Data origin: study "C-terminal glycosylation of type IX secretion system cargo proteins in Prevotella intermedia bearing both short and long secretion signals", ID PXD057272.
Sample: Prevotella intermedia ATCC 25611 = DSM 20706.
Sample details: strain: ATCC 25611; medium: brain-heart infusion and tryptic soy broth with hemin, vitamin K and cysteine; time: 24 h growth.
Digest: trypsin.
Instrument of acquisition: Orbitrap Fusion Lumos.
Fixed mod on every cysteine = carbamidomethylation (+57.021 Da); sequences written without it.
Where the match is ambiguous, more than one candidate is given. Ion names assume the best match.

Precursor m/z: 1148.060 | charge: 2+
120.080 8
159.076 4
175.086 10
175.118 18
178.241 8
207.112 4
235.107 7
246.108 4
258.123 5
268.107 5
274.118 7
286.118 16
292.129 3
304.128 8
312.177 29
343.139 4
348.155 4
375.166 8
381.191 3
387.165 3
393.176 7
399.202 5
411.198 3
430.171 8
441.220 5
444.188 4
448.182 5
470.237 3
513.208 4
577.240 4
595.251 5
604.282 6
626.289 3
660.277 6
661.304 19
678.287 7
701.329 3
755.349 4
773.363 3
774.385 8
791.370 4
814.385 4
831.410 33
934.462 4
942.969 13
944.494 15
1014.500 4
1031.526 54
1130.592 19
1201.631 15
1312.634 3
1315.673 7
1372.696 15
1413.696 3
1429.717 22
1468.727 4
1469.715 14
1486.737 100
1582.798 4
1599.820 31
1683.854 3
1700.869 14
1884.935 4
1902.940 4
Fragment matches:
- 120.080: immonium F
- 159.076: internal GT
- 175.118: y1
- 207.112: a2
- 235.107: b2
- 246.108: internal SGT
- 274.118: b3-H2O
- 286.118: internal TW[+15.9949]-H2O
- 292.129: b3
- 304.128: internal TW[+15.9949]
- 312.177: y2
- 375.166: b4-H2O
- 393.176: b4
- 430.171: internal YEH
- 441.220: y3
- 448.182: internal SGTW[+15.9949]
- 577.240: b5-H2O
- 595.251: b5
- 604.282: y4
- 661.304: y5
- 678.287: b6-H2O
- 774.385: y6
- 791.370: b7-H2O
- 814.385: y7-NH3
- 831.410: y7
- 942.969: y18-H2O 2+
- 944.494: y8
- 1014.500: y9-NH3
- 1031.526: y9
- 1130.592: y10
- 1201.631: y11
- 1315.673: y12
- 1372.696: y13
- 1429.717: y14
- 1468.727: y15-H2O
- 1469.715: y15-NH3
- 1486.737: y15
- 1582.798: y16-NH3
- 1599.820: y16
- 1683.854: y17-NH3
- 1700.869: y17
- 1884.935: y18-H2O
- 1902.940: y18
Candidate sequences: {"FSGTW[+15.9949]TIGGGNAVSLGLGYEHR": "highly likely, 90%"}
Formula: C102H151N29O32
Monoisotopic mass: 2294.1080 Da
Explained intensity: 87%
Bonds covered: 20 of 21
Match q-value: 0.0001
Residues the ladder does not order: F1-S2